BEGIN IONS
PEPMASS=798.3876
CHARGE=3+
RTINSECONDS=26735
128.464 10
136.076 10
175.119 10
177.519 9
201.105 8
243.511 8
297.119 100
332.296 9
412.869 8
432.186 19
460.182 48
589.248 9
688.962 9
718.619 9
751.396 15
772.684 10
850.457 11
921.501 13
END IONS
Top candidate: [Gln->pyro-Glu]-QGQYVPMSIEEQVAVIFC[Carbamidomethyl]GVR (prob. 0.90)
Chemical formula: C106H165N27O32S2 | Calculated mass: 2392.1555 Da | Bonds covered: 6 of 20 | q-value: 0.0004 | Precursor neutral mass: 2392.141 Da | Stretches of unproven order: Q1-Q3, V5-V13, I16-V20
Peaks accounted for:
| m/z | ion |
|---|---|
| 297.119 | b3 |
| 460.182 | b4 |
| 432.186 | a4 |
| 751.396 | y6 |
| 921.501 | y8 |
| 850.457 | y7 |
| 136.076 | Imm-Y |
| 175.119 | y1 |

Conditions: The biological source of the sample is Trichoplax sp. H2. Conditions of this sample: material: whole animals. The protein sample was treated with trypsin for digestion. Instrument used: Q Exactive. Fragmentation used: HCD.